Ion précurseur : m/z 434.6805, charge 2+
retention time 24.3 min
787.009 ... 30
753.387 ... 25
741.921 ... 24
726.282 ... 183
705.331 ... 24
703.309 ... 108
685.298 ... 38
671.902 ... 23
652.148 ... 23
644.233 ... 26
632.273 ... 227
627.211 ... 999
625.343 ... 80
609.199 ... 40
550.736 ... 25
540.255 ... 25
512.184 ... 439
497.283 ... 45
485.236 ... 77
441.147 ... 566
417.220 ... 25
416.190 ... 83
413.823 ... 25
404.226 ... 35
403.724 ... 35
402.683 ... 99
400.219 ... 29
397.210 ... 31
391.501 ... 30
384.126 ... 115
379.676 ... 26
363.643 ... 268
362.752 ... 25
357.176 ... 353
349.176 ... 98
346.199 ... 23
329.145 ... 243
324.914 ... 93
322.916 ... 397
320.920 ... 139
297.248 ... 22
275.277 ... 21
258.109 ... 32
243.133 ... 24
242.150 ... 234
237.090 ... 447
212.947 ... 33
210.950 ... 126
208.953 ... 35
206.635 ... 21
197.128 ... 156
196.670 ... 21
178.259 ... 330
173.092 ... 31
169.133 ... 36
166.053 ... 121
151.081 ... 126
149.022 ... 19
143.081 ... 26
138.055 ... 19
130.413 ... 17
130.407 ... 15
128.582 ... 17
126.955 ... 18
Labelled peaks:
| m/z | ion |
|---|---|
| 237.090 | y2 |
| 441.147 | y4 |
| 512.184 | y5 |
| 627.211 | y6 |
| 242.150 | b2 |
| 357.176 | b3 |
| 632.273 | b6 |
| 609.199 | y6-H2O |
Peptide candidates: {"QLDACTMS": "likely, 80%", "LQDQSMM[Oxidation]": "unlikely, 5%"}

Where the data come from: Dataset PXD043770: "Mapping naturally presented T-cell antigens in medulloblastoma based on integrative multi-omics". Source species: Homo sapiens. No digest: the peptides were measured without adding a protease. Fragment spectra were generated by CID and measured on Orbitrap Fusion Lumos.